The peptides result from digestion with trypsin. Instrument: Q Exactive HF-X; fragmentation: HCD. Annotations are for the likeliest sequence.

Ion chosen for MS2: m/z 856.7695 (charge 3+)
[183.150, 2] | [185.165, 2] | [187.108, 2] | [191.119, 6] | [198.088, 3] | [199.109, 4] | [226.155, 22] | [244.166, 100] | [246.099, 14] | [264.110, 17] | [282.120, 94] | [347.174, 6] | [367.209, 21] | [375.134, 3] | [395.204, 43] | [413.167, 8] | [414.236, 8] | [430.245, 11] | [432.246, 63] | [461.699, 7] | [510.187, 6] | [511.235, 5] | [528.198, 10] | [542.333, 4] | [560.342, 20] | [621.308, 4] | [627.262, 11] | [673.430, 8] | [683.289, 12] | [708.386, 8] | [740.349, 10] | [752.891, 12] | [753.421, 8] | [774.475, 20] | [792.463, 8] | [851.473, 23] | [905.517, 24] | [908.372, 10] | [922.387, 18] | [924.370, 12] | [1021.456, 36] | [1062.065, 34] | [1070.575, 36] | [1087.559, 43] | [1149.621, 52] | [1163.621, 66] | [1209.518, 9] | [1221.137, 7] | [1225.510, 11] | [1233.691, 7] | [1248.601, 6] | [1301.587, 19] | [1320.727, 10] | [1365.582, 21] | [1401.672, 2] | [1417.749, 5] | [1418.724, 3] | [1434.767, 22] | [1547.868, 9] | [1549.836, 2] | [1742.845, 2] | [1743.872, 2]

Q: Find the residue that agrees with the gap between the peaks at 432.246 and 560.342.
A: The gap equals 128.096 and corresponds to lysine (K), which has a residue mass of 128.095.

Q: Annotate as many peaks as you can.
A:
- 199.109: internal-PT
- 226.155: internal-KP
- 264.110: b3-H2O
- 282.120: b3
- 367.209: a4
- 395.204: b4
- 413.167: internal-PEAD
- 414.236: y4-H2O
- 432.246: y4
- 461.699: b9++
- 511.235: b10++
- 528.198: internal-PEADD
- 542.333: y5-H2O
- 560.342: y5
- 621.308: b6
- 627.262: internal-PEADDV
- 673.430: y6
- 774.475: y7
- 905.517: y8
- 922.387: b9
- 1021.456: b10
- 1087.559: y20++
- 1233.691: y11
- 1248.601: b12
- 1320.727: y12
- 1417.749: y13-NH3
- 1434.767: y13
- 1547.868: y14

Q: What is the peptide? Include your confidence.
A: GSHLPEADDVINSQSLMTLKPTSK [firm, 99%]

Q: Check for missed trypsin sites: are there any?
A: No missed cleavages.

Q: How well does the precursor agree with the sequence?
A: Calculated m/z: 856.7706; error: -1.3 ppm.